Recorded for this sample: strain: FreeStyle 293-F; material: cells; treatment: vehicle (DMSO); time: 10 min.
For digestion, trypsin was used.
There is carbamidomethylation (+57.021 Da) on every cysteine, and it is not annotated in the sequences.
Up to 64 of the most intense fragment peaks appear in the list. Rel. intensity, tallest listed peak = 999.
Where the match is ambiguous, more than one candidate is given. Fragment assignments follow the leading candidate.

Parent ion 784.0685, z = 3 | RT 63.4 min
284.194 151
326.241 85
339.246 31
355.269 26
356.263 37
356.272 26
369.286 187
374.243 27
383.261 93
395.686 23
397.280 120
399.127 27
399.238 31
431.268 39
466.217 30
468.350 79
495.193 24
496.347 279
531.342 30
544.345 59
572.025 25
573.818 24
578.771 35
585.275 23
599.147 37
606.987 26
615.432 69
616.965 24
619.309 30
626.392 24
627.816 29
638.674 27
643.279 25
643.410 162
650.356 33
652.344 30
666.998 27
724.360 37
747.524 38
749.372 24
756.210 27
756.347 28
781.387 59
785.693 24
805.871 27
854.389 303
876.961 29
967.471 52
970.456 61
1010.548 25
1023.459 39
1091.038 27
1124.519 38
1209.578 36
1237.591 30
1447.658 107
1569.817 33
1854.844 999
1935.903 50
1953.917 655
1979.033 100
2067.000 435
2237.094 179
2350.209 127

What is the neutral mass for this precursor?
2349.184 Da [(m/z − 1.00728) × 3].

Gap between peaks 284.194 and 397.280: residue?
Difference 113.086, in line with leucine or isoleucine (L/I) (residue mass 113.084).

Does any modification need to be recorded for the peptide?
Modifications to report: none.

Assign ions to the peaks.
652.344 is y5, 781.387 is y6, 967.471 is y7, 1209.578 is y9, 1447.658 is y11, 805.871 is y12(2+), 854.389 is y13(2+), 1854.844 is y14, 1953.917 is y15, 2067.000 is y16, 2237.094 is y18, 284.194 is b3, 397.280 is b4, 496.347 is b5, 643.410 is b6, 1569.817 is b13, 1935.903 is y15-18, 369.286 is a4, 468.350 is a5, 326.241 is int LLV, 383.261 is int GLLV

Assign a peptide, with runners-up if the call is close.
LGLLVFPYTHQNWEVQYSR (99%)

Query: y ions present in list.
y5, y6, y7, y9, y11, y12, y13, y14, y15, y16 and y18.

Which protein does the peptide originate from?
Protein YIF1A (YIF1A, O95070), residues 106 to 124.

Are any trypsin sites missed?
No.

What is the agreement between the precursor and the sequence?
Referenced to the computed m/z of 784.0708, the error is -2.9 ppm.